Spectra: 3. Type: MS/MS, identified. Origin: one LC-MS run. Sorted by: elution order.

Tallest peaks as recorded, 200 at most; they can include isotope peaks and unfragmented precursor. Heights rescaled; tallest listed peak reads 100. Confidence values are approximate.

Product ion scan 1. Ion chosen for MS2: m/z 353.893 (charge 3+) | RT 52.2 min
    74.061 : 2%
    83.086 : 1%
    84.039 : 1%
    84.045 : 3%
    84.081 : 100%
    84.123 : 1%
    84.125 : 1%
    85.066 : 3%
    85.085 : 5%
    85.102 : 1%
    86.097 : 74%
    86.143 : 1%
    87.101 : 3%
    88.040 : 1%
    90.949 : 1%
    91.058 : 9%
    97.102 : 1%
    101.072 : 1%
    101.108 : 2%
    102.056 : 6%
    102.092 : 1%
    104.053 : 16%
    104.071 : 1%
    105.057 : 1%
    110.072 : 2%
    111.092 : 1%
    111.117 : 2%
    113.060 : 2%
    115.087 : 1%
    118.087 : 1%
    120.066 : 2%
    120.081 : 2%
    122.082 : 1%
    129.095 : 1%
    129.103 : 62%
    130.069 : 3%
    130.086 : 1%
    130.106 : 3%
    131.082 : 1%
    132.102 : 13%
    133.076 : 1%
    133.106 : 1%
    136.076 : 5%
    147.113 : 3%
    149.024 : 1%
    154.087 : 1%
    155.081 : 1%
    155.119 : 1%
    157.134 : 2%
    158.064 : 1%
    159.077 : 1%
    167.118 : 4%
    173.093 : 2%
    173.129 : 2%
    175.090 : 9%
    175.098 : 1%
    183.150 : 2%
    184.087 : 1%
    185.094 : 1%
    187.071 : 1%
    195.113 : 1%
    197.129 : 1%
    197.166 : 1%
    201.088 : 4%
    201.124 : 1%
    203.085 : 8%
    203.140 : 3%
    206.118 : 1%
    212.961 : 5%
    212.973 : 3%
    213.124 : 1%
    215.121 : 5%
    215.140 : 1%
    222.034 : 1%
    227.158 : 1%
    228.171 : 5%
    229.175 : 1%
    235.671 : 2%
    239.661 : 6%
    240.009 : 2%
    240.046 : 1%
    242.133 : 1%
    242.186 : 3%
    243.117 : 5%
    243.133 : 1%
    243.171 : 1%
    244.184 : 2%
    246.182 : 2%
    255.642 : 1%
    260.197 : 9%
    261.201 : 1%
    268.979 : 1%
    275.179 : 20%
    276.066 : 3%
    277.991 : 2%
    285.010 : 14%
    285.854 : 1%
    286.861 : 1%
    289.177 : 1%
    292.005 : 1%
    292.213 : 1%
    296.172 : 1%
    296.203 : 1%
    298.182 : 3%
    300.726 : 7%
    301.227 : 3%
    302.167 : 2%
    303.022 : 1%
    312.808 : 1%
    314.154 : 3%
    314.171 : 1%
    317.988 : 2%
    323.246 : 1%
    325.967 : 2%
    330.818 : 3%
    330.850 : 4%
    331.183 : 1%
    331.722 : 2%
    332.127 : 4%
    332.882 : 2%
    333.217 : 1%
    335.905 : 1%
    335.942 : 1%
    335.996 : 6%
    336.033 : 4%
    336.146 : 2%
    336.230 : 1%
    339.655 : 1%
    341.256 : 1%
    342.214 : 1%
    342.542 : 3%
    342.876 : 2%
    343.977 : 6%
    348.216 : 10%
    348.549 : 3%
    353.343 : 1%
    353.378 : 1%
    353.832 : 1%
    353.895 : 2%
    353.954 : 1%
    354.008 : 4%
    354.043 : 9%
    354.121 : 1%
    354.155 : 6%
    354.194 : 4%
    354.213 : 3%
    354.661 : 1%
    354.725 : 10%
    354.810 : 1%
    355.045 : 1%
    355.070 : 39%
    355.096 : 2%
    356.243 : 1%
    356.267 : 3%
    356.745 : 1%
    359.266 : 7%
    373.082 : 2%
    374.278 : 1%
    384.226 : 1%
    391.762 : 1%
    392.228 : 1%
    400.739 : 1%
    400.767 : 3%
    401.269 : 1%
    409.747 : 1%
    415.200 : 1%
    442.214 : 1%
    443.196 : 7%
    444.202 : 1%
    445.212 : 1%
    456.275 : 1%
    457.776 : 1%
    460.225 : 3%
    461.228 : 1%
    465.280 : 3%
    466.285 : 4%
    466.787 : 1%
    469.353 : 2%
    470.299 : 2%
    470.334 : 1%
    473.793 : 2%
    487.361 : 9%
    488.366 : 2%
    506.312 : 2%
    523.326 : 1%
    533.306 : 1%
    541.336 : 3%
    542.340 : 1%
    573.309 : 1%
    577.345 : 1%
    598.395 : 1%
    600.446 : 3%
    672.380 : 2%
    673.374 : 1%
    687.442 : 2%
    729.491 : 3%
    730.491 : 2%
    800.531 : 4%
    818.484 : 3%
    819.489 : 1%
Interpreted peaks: y1 132.102 | y2 260.197 | y3 359.266 | y4 487.361 | y4^2 244.184 | y5 600.446 | y5^2 300.726 | y6 729.491 | y7 800.531 | y7^2 400.767 | y8^2 466.285 | b4 460.225 | b5 573.309 | b7^2 400.739 | y2-H2O 242.186 | y2-NH3 243.171 | y3-H2O 341.256 | y4-H2O 469.353 | y4-NH3 470.334 | y4-NH3^2 235.671 | y5-NH3^2 292.213 | y6-H2O^2 356.243 | y7-H2O^2 391.762 | y8-NH3^2 457.776 | b2-H2O 242.133 | b2-NH3 243.117 | b3-NH3 314.154 | b4-H2O 442.214 | b4-NH3 443.196 | b7-NH3^2 392.228 | b8-NH3^2 456.275 | a1 101.108 | parent-NH3^3 348.216 | parent^3 353.895 | int AEI 314.171 | int MAE 332.127 | int KVK 356.267 | int MAEI 445.212 | int EIKV 470.299 | immonium E-H2O 84.045 | immonium K-NH3 84.081 | immonium L/I 86.097 | immonium E 102.056 | immonium M 104.053 | immonium L/I iso1 87.101 | immonium M iso1 105.057 | y1 iso1 133.106 | y2 iso1 261.201 | y5^2 iso1 301.227 | parent-NH3^3 iso1 348.549 | y6-H2O^2 iso1 356.745 | y7^2 iso1 401.269 | b4-NH3 iso1 444.202 | b4 iso1 461.228 | y8^2 iso1 466.787 | y4 iso1 488.366 | y6 iso1 730.491
Plausible peptides:
1. KMAEIKVKL	99%
Bonds covered: 8 of 8
Protein's organism: Homo sapiens
Observed mass: 1058.657 Da
Order not fixed by the main ion series: none

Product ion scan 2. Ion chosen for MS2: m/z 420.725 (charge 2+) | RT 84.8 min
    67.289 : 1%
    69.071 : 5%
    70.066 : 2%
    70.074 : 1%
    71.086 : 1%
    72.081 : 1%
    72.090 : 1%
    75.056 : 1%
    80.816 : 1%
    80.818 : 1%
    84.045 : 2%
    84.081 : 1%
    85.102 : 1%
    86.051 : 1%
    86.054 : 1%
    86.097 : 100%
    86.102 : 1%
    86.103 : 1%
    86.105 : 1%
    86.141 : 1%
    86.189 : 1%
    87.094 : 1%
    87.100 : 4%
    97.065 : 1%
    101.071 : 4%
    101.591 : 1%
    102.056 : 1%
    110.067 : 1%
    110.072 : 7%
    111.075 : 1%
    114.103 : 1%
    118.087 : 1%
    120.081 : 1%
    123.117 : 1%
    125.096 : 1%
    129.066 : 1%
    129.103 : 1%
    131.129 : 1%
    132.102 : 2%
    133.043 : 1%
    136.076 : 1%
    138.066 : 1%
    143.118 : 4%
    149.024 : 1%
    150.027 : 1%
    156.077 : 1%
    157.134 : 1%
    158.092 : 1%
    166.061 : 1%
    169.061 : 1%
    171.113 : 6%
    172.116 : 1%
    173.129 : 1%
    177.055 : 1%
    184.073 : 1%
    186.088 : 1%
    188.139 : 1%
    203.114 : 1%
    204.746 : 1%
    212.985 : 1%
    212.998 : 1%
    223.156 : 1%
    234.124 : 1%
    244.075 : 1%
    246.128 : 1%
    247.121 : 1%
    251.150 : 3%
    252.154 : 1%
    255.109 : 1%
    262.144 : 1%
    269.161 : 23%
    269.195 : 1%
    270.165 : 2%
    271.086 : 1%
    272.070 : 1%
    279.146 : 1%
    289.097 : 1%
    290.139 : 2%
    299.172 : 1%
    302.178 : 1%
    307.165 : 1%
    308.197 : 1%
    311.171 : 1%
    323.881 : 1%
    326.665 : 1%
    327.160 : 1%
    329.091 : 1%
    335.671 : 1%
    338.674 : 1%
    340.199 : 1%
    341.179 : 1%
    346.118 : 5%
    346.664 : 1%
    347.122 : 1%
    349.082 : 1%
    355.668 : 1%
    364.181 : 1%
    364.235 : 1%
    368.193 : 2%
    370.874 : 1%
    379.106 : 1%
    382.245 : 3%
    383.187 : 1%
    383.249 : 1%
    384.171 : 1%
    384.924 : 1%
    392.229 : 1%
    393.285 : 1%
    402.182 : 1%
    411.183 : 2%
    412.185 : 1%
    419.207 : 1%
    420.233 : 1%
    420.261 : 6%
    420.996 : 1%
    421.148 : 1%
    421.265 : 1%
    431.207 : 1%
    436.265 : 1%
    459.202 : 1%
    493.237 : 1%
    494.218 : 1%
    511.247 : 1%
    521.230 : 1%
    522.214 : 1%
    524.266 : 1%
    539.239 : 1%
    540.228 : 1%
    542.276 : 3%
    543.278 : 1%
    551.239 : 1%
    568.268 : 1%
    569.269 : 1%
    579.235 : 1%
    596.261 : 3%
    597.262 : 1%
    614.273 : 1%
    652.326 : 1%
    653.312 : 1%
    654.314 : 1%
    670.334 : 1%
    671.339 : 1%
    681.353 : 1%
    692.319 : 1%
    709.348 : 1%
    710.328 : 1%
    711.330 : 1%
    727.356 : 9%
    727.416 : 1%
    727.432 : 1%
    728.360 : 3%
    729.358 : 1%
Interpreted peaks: y1 132.102 | y3 382.245 | y5 542.276 | y7 670.334 | y7^2 335.671 | b2 171.113 | b4 299.172 | b5 402.182 | b6 459.202 | b7 596.261 | b8 709.348 | y3-H2O 364.235 | b5-H2O 384.171 | a2 143.118 | a6 431.207 | a7 568.268 | a8 681.353 | int AG-CO 101.071 | int AG 129.066 | int HL-CO 223.156 | int HL 251.150 | int AGCG 289.097 | int CGHL 411.183 | immonium L/I 86.097 | immonium H 110.072 | immonium H iso1 111.075 | b2 iso1 172.116 | int HL iso1 252.154 | y3 iso1 383.249 | int CGHL iso1 412.185 | y5 iso1 543.278 | a7 iso1 569.269 | b7 iso1 597.262 | y7 iso1 671.339
Plausible peptides:
1. GLAGCGHLL	90%
Protein's organism: Homo sapiens
Observed mass: 839.435 Da

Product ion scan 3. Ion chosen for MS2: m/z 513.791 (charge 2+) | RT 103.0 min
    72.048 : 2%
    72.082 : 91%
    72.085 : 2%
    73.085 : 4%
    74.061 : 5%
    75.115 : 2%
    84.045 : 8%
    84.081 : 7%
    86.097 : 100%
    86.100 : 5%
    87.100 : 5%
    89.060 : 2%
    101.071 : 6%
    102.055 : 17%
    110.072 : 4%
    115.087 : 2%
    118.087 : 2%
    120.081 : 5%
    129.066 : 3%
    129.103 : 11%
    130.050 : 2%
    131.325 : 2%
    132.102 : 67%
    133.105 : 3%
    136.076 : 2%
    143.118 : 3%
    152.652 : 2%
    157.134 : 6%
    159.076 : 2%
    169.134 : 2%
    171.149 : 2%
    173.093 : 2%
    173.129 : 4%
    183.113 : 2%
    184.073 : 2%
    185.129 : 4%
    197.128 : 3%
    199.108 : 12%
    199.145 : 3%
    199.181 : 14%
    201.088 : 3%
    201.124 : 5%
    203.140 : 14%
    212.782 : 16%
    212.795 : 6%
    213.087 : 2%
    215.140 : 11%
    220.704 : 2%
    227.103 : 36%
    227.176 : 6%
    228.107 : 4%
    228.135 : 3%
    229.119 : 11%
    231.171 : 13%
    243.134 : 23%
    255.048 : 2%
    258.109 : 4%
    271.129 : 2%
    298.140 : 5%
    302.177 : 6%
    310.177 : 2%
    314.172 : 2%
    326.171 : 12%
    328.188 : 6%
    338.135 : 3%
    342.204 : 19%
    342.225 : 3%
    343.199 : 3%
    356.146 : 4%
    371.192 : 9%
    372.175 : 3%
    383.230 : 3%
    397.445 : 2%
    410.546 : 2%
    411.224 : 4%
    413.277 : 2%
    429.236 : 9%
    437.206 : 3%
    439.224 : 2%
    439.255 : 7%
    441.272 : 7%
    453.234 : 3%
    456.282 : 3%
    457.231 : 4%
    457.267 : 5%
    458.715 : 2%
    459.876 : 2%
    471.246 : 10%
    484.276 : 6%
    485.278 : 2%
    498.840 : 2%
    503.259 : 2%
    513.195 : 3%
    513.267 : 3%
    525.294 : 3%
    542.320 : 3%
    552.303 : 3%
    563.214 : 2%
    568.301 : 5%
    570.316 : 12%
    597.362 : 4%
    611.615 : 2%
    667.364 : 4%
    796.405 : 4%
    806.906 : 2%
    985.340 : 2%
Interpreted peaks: y1 132.102 | y2 231.171 | y4 457.267 | b2 243.134 | b3 342.204 | b4 441.272 | b5 570.316 | b6 667.364 | b7 796.405 | y4-H2O 439.255 | y5-H2O 568.301 | b5-H2O 552.303 | a2 215.140 | a4 413.277 | a5 542.320 | int VV-CO 171.149 | int EP-CO 199.108 | int VV 199.145 | int EV-CO 201.124 | int EP 227.103 | int EV 229.119 | int EVV-H2O 310.177 | int VEP 326.171 | int EVV 328.188 | int EPE-H2O 338.135 | int EPE 356.146 | int EVVE 457.231 | immonium V 72.082 | immonium E-H2O 84.045 | immonium L/I 86.097 | immonium E 102.055 | immonium V iso1 73.085 | immonium L/I iso1 87.100 | y1 iso1 133.105 | int EP iso1 228.107
Plausible peptides:
1. LEVVEPEVL	99%
Bonds covered: 7 of 8
Observed mass: 1025.567 Da
Order not fixed by the main ion series: L1-E2

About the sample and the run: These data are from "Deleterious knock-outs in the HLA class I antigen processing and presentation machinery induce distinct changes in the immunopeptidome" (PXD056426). Material from Homo sapiens was analysed. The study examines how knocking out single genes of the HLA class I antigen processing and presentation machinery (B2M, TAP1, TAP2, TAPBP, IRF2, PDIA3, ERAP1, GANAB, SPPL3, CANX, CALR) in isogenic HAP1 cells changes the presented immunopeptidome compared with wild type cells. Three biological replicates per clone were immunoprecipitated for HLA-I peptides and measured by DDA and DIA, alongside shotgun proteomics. Experimental condition: strain: HAP1; material: cultured cells; extract: HLA class I immunopeptides (W6/32 immunoprecipitation). Sample preparation did not include digestion with a protease. The instrument in this experiment was Q Exactive HF; ions were fragmented by HCD.